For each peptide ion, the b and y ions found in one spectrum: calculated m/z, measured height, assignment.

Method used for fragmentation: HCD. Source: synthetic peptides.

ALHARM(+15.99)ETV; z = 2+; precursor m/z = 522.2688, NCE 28
110.071	10	Imm-H
118.086	2	y(1)
185.128	6	b(2)
219.134	6	y(2)
322.187	20	b(3)
348.684	1	b(6)(2+)
393.224	3	b(4)
413.205	13	b(7)(2+)
430.208	100	y(7)(2+)
463.729	31	b(8)(2+)
486.750	8	y(8)(2+)
549.326	2	b(5)
651.313	7	y(5)
696.361	1	b(6)
722.350	28	y(6)
825.404	5	b(7)
859.409	22	y(7)
926.451	2	b(8)

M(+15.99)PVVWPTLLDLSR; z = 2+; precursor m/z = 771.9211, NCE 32
175.119	3	y(1)
245.095	24	b(2)
262.151	7	y(2)
344.164	38	b(3)
375.235	14	y(3)
443.232	25	b(4)
457.769	5	y(8)(2+)
490.262	3	y(4)
550.809	4	y(9)(2+)
603.346	4	y(5)
629.312	6	b(5)
698.403	1	y(12)(2+)
716.430	3	y(6)
817.478	6	y(7)
914.531	100	y(8)
1100.610	65	y(9)
1199.678	42	y(10)
1298.747	9	y(11)
1395.799	4	y(12)

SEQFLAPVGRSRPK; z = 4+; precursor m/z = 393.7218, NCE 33
147.113	5	y(1)
217.082	11	b(2)
244.166	3	y(2)
299.519	11	y(8)(3+)
345.140	26	b(3)
350.714	4	y(6)(2+)
400.248	14	y(7)(2+)
448.775	100	y(8)(2+)
484.293	42	y(9)(2+)
487.299	2	y(4)
492.209	17	b(4)
540.835	10	y(10)(2+)
605.293	4	b(5)
614.370	1	y(11)(2+)

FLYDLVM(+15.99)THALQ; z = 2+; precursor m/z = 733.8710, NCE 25
147.076	12	y(1)
260.160	4	y(2)
261.160	95	b(2)
331.198	2	y(3)
424.223	16	b(3)
464.750	1	y(8)(2+)
468.257	9	y(4)
539.250	27	b(4)
568.776	3	b(9)(2+)
569.304	14	y(5)
603.795	26	y(10)(2+)
604.294	33	b(10)(2+)
652.334	24	b(5)
660.337	3	y(11)(2+)
660.836	17	b(11)(2+)
716.340	45	y(6)
751.403	17	b(6)
815.408	53	y(7)
898.438	7	b(7)
928.492	25	y(8)
999.486	2	b(8)
1043.519	54	y(9)
1136.544	4	b(9)
1206.582	100	y(10)
1207.582	51	b(10)
1319.666	5	y(11)
1320.666	22	b(11)

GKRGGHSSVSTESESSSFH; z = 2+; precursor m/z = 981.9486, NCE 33
156.077	100	y(1)
303.145	28	y(2)
342.225	5	b(3)
390.177	12	y(3)
456.268	3	b(5)
477.209	9	y(4)
564.241	11	y(5)
592.294	5	b(12)(2+)
593.327	6	b(6)
635.810	3	b(13)(2+)
680.359	3	b(7)
693.284	3	y(6)
700.332	8	b(14)(2+)
743.848	6	b(15)(2+)
767.391	3	b(8)
780.316	11	y(7)
787.364	2	b(16)(2+)
830.880	7	b(17)(2+)
866.459	10	b(9)
904.414	9	b(18)(2+)
909.358	5	y(8)
953.491	3	b(10)
1097.438	7	y(10)
1183.581	10	b(12)
1399.656	7	b(14)
1807.821	4	b(18)

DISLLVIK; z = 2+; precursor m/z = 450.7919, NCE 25
147.113	3	y(1)
229.118	17	b(2)
260.197	5	y(2)
316.150	2	b(3)
359.265	4	y(3)
472.349	5	y(4)
585.433	7	y(5)
672.465	100	y(6)

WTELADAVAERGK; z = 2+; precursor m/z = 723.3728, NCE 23
147.113	15	y(1)
204.134	15	y(2)
288.134	44	b(2)
360.235	20	y(3)
417.177	51	b(3)
489.278	10	y(4)
515.288	14	y(10)(2+)
530.261	31	b(4)
560.315	64	y(5)
579.809	86	y(11)(2+)
601.298	25	b(5)
630.333	54	y(12)(2+)
659.383	51	y(6)
716.325	39	b(6)
730.421	90	y(7)
787.362	12	b(7)
845.448	95	y(8)
886.430	15	b(8)
916.485	100	y(9)
1029.569	58	y(10)
1158.611	58	y(11)
1242.611	10	b(11)
1259.659	14	y(12)